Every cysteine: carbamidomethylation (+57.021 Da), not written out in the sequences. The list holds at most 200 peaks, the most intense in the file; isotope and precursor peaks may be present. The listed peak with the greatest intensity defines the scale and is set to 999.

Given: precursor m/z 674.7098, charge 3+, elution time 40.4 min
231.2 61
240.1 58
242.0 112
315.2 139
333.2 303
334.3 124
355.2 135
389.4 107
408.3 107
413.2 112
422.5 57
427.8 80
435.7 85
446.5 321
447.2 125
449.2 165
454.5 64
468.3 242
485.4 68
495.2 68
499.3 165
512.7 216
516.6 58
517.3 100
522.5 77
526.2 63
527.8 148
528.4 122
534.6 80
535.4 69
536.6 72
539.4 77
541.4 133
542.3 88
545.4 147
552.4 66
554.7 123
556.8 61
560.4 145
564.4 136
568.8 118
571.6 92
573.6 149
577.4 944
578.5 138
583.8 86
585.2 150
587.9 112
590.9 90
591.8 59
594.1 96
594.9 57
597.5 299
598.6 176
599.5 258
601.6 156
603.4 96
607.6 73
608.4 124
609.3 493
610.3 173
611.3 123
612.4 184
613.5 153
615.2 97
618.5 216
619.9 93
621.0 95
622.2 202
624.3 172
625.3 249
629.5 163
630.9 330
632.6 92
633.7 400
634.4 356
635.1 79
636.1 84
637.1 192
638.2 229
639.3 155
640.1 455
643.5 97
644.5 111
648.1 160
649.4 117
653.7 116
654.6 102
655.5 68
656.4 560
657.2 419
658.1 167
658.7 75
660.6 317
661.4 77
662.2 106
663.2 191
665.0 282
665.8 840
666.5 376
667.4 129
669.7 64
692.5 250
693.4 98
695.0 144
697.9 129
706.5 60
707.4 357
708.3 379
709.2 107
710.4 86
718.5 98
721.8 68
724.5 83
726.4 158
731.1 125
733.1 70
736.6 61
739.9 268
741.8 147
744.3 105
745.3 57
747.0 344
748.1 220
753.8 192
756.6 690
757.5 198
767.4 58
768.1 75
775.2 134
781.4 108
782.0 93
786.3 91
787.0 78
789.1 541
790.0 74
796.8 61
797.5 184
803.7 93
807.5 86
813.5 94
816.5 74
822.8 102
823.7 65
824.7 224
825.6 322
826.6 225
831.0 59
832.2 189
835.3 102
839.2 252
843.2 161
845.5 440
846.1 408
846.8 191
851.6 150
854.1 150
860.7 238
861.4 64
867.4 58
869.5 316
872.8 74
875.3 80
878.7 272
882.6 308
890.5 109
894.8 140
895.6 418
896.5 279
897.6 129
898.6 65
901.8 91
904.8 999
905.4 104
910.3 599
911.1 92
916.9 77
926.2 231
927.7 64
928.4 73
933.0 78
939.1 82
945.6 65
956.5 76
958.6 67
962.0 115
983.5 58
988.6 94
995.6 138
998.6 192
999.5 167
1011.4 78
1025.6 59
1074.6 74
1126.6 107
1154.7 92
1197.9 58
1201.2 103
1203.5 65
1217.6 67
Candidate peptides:
  KLLEELVAQELFYLEGK (almost certain)
Formula: C95H152N20O28; Calculated monoisotopic mass: 2021.1085 Da; Precursor mass error: -0.5 ppm; Bonds covered: 10 of 16; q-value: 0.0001; Observed mass: 2021.108 Da; Order taken from the database: K1-L6, G16-K17
Peak labels: 333.2 y3, 446.5 y4, 577.4 b10²⁺, 599.5 y10²⁺, 609.3 y5, 610.3 y5 iso1, 633.7 b11²⁺, 707.4 b12²⁺, 726.4 b6, 756.6 y6, 757.5 y6 iso1, 789.1 b13²⁺, 825.6 b7, 845.5 b14²⁺, 869.5 y7, 910.3 b15²⁺, 998.6 y8, 1126.6 y9

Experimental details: Organism: Eubacterium limosum. The sample: strain: ATCC 8486; genome: CP019962.1; material: cells; treatment: gamma-butyrobetaine as growth substrate; dose: 50 mM; medium: defined anaerobic low salt medium. Digestion protease: trypsin. The instrument in this experiment was Orbitrap Fusion. Low-resolution MS/MS; allow 0.5 m/z on fragment masses.